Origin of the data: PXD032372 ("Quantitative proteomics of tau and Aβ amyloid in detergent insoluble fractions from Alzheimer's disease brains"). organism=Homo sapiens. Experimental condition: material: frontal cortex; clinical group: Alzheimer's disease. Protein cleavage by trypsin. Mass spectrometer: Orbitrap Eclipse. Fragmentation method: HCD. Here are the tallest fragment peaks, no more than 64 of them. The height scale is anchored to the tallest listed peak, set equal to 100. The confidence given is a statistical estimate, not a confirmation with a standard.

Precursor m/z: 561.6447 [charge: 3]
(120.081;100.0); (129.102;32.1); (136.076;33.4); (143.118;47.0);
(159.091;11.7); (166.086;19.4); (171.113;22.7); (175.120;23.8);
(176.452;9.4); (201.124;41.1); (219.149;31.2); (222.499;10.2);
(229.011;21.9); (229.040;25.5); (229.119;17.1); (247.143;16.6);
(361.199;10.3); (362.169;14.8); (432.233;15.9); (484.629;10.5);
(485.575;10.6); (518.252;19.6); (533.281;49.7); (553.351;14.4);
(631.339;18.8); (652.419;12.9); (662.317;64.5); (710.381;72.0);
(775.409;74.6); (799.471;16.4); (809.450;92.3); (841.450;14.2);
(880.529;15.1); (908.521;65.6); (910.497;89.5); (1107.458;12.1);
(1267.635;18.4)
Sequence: DLLRPDVVLETAWR - 0.99
Modified residues: none; Calculated mass: 1681.9152 Da; Precursor error: -1.7 ppm; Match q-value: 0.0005; Source protein: Clathrin heavy chain 1 (CLTC, Q00610); Species: Homo sapiens; Precursor neutral mass: 1681.912 Da; Peptide ends: one end was not made by the enzyme; Residues whose order the peaks leave open: D1-L2, L3-D6
Fragment assignments:
(120.081;100.0) [?]; (129.102;32.1) [?]; (136.076;33.4) [?]; (143.118;47.0) [?];
(159.091;11.7) [immonium W]; (166.086;19.4) [?]; (171.113;22.7) [?]; (175.120;23.8) [y1];
(176.452;9.4) [?]; (201.124;41.1) [a2]; (219.149;31.2) [?]; (222.499;10.2) [?];
(229.011;21.9) [?]; (229.040;25.5) [?]; (229.119;17.1) [b2]; (247.143;16.6) [?];
(361.199;10.3) [y2]; (362.169;14.8) [?]; (432.233;15.9) [y3]; (484.629;10.5) [?];
(485.575;10.6) [?]; (518.252;19.6) [?]; (533.281;49.7) [y4]; (553.351;14.4) [?];
(631.339;18.8) [?]; (652.419;12.9) [?]; (662.317;64.5) [y5]; (710.381;72.0) [b6];
(775.409;74.6) [y6]; (799.471;16.4) [?]; (809.450;92.3) [b7]; (841.450;14.2) [?];
(880.529;15.1) [a8]; (908.521;65.6) [b8]; (910.497;89.5) [?]; (1107.458;12.1) [?];
(1267.635;18.4) [?]